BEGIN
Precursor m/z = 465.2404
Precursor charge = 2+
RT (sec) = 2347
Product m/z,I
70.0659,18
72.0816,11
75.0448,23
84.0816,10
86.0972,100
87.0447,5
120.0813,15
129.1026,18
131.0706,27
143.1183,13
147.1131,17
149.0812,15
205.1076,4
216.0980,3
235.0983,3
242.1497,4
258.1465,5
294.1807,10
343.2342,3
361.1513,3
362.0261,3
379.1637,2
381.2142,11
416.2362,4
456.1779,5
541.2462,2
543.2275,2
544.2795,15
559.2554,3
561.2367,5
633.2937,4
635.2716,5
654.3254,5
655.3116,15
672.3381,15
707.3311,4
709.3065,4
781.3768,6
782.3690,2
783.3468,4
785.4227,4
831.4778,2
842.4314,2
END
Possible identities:
1. SGIQYSFK | 99%
Elemental formula: C43H64N10O13; Error: +0.9 ppm; Matched intensity: 58%; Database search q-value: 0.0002; Taxon: Plasmodium falciparum; Measured neutral mass: 928.466 Da; Order not fixed by the main ion series: S1-G2
Annotated peaks: {"y1": 147.1131, "y2": 294.1807, "y3": 381.2142, "y4": 544.2795, "y5": 672.3381, "y6": 785.4227, "b3": 258.1465, "y1-H2O": 129.1026, "y5-H2O": 654.3254, "y5-NH3": 655.3116, "internal IQ": 242.1497, "internal QYS-H2O": 361.1513, "internal QYS": 379.1637, "imm(K-NH3)": 84.0816, "imm(L/I)": 86.0972, "imm(F)": 120.0813}

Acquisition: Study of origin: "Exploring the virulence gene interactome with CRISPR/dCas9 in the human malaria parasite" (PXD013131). Sample organism: Plasmodium falciparum 3D7. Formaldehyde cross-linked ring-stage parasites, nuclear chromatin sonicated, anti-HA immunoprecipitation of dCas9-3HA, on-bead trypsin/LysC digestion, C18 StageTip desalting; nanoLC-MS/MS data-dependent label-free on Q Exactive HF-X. Recorded for this sample: strain: 3D7. For digestion, trypsin was used. Run on Q Exactive HF-X, fragmented with HCD.